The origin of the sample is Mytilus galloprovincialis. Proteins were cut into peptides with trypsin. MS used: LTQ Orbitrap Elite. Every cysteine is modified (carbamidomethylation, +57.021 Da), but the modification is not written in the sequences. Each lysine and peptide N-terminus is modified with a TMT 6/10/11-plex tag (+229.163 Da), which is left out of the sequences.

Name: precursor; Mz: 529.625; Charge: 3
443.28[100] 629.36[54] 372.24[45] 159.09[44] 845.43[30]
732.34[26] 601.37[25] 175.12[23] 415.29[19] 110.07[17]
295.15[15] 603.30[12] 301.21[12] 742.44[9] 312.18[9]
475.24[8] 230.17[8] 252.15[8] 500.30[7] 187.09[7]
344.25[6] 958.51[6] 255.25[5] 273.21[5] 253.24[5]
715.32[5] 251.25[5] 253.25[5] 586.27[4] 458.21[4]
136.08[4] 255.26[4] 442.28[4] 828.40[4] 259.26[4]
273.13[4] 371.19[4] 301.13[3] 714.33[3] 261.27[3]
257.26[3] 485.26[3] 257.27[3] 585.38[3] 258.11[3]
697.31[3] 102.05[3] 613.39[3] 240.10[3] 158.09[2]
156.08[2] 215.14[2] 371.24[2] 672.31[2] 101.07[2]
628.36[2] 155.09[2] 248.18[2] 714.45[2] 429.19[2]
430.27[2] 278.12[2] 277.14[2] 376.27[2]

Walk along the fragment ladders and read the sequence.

Neutral mass 1585.853 Da (precursor m/z 529.625, 3+).

The y series goes from the C-terminus, and its starting value is water plus a proton (19.018):
y1 175.12: +156.10 = R
y2 312.18: +137.06 = H
y3 475.24: +163.06 = Y
y4 603.30: +128.06 = Q
y5 732.34: +129.04 = E
y6 845.43: +113.09 = L/I
y7 958.51: +113.08 = L/I
Remaining mass between the last y ion and MH+: 628.35 = a gap, left open

b ladder from the N-terminus, baseline proton = 1.007:
b1 301.21: +300.20 = A with the terminal +229.16
b2 372.24: +71.03 = A
b3 443.28: +71.04 = A
b4 629.36: +186.08 = W
b5 742.44: +113.08 = L/I

matched_peptide = AAAWILEQYHR; calculated_mass = 1585.857 Da. The masses do not tell L from I, so that choice is not read from the ladders.

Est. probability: 99%
Fragment ions: y1 (175.12), y2 (312.18), y3 (475.24), y4 (603.30), y5 (732.34), y6 (845.43), y7 (958.51), b1 (301.21), b2 (372.24), b3 (443.28), b4 (629.36), b5 (742.44), y1-NH3 (158.09), y2-NH3 (295.15), y3-NH3 (458.21), y4-NH3 (586.27), y5-H2O (714.33), y5-NH3 (715.32), y6-NH3 (828.40), a1 (273.21), a2 (344.25), a3 (415.29), a4 (601.37), a5 (714.45), internal-EQ-H2O (240.10), internal-EQ (258.11), internal-YH-CO (273.13), internal-YH (301.13), internal-LEQ (371.19), internal-QYH (429.19), Imm-Q (101.07), Imm-E (102.05), Imm-H (110.07), Imm-Y (136.08), Imm-W (159.09), whole tag (230.17)